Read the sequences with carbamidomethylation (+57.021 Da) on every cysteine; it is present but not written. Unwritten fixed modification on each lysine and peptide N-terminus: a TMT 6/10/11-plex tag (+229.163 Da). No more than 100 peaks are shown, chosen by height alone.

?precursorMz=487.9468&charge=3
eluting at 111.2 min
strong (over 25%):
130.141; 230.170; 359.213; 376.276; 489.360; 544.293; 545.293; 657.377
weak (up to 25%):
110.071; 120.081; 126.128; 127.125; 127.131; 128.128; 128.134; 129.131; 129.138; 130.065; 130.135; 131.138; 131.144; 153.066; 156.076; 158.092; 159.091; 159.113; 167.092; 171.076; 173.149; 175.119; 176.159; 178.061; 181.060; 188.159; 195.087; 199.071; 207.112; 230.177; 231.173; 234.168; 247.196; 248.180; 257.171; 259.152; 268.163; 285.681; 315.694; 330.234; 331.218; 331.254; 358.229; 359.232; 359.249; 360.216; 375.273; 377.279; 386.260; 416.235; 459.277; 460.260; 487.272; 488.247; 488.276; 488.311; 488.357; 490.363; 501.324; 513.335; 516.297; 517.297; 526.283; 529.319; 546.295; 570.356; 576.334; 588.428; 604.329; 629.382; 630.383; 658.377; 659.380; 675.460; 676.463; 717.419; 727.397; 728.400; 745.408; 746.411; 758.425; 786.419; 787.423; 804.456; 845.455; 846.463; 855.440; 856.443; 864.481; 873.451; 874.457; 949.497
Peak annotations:
H immonium 110.07
F immonium 120.08
tag reporter 126.13
tag reporter 127.13
tag reporter 127.13
tag reporter 128.13
tag reporter 128.13
tag reporter 129.13
tag reporter 129.14
tag reporter 130.14
tag reporter 130.14
tag reporter 131.14
tag reporter 131.14
W immonium 159.09
internal GH-CO 167.09
internal GH 195.09
whole tag 230.17
whole tag isotope 231.17
y2++ 257.17
y3++ 285.68
a1+ 331.22
b1+ 359.21
y1-NH3+ 359.25
b1+ isotope 360.22
y1+ 376.28
y1+ isotope 377.28
y6++ 459.28
y2+ 513.34
a2+ 517.30
y3+ 570.36
y4+ 717.42
b4-H2O+ 727.40
b4-H2O+ isotope 728.40
b4+ 745.41
b4+ isotope 746.41
y5+ 804.46
b6+ 949.50
Peptide matches: {"EWLSFGHK": "tentative, 60%", "EWISFGHK": "speculative, 35%"}
Mass alone cannot separate the I and L versions.
Precursor neutral mass: 1460.819 Da
Probably co-isolated: QEGLESVLK (3+, m/z 487.63): b2+ 487.27, y2+ 489.36, b3+ 544.29, y3+ 588.43, b4+ 657.38, y4+ 675.46, b5+ 786.42, b6+ 873.45

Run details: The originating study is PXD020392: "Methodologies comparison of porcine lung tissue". The sample analysed here came from Sus scrofa domesticus. Sample details: material: lung tissue; tmt mix: control and hydrogen sulfide inhalation lung samples; fraction: fraction 4. Digestion was done with trypsin. Instrument: Orbitrap Fusion Lumos (fragmentation by HCD).